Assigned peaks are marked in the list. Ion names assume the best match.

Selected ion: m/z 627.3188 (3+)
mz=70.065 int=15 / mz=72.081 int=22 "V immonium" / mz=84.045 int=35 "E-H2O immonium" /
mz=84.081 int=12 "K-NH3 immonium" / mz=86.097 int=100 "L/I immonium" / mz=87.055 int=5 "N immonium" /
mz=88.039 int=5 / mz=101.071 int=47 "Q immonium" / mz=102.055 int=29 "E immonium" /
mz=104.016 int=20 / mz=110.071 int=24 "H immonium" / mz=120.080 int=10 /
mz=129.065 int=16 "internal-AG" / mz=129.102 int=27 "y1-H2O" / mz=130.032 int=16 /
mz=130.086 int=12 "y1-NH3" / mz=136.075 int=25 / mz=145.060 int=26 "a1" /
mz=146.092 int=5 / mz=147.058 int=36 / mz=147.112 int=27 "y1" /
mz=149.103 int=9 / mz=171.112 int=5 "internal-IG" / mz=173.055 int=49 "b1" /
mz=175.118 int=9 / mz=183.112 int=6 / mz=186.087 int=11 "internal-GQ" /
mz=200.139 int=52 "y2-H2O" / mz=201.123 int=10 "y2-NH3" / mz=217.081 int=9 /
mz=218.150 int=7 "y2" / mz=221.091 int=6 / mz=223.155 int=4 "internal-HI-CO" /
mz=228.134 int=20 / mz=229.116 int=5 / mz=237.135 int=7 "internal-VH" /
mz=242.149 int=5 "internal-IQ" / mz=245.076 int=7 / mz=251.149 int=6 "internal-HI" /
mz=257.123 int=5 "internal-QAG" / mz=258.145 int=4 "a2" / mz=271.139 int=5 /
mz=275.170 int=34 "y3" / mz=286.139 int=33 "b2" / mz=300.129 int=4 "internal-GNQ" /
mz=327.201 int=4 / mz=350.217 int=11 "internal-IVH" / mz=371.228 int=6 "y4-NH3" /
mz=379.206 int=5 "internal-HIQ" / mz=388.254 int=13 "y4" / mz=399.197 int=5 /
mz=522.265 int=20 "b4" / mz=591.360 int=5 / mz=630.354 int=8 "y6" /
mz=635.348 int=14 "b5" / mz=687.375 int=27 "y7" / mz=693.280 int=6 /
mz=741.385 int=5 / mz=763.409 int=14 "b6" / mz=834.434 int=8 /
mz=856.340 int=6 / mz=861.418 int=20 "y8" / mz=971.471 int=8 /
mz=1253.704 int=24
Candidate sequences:
#1 (+43.01)-EIVHIQAGQC(+71.04)GNQIGAK	toss-up, 45%
#2 (+43.01)-EIVHLQAGQC(+71.04)GNQIGAK	toss-up, 45%
Precursor neutral mass: 1878.935 Da

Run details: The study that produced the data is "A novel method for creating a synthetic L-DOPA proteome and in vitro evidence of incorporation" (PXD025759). Origin (species): Homo sapiens. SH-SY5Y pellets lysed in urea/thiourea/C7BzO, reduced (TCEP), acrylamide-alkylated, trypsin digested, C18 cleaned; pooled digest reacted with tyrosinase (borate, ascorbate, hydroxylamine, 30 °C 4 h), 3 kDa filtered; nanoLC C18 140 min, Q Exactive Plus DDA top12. The sample: strain: SH-SY5Y; material: cell lysate tryptic digest (pooled, untreated cells); treatment: none (unconverted control digest); dose: none. Proteins were subjected to digestion with trypsin.